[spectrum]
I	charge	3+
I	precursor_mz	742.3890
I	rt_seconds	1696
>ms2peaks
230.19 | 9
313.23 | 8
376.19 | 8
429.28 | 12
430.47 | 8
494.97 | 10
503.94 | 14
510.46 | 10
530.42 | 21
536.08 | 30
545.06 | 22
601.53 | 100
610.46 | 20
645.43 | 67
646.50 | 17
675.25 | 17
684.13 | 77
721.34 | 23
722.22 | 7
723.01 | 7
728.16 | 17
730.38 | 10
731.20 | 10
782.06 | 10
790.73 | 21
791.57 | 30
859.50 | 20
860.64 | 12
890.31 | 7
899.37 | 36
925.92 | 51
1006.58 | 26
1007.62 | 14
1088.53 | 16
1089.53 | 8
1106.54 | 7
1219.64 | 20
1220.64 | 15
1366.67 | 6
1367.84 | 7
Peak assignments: 376.19 = y1, 429.28 = y2-18, 503.94 = y7^2, 510.46 = b8^2, 530.42 = y3, 545.06 = b9-18^2, 601.53 = b10-18^2, 610.46 = b10^2, 645.43 = y4, 646.50 = y4+i, 684.13 = b11^2, 721.34 = b5, 722.22 = b5+i, 782.06 = b13-18^2, 790.73 = b13^2, 859.50 = y6, 860.64 = y6+i, 890.31 = b15^2, 925.92 = b16^2, 1006.58 = y7, 1007.62 = y7+i, 1088.53 = b9-18, 1106.54 = b9, 1219.64 = b10, 1220.64 = b10+i, 1366.67 = b11
Match: (+229.16)-MSASDPNSSIFLTDT(-18.01)AK(+229.16)
How sure: long shot
Measured neutral mass: 2224.145 Da

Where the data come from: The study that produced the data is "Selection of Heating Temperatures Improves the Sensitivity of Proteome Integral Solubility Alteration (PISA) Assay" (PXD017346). The sample was taken from Homo sapiens. The study evaluates how the choice of heating temperatures affects the sensitivity of the proteome integral solubility alteration (PISA) thermal shift assay. Human cell line lysate was treated with a ligand (here 10 mM NAD) or control, heated at selected temperatures (52 and 54 °C), and the soluble fractions were compared by TMT-based quantitative proteomics. Conditions of this sample: material: cell line lysate. The proteins underwent trypsin digestion. MS2 spectra: CID, acquired on Orbitrap Fusion. Fragments were measured at unit resolution, so match them within 0.5 m/z.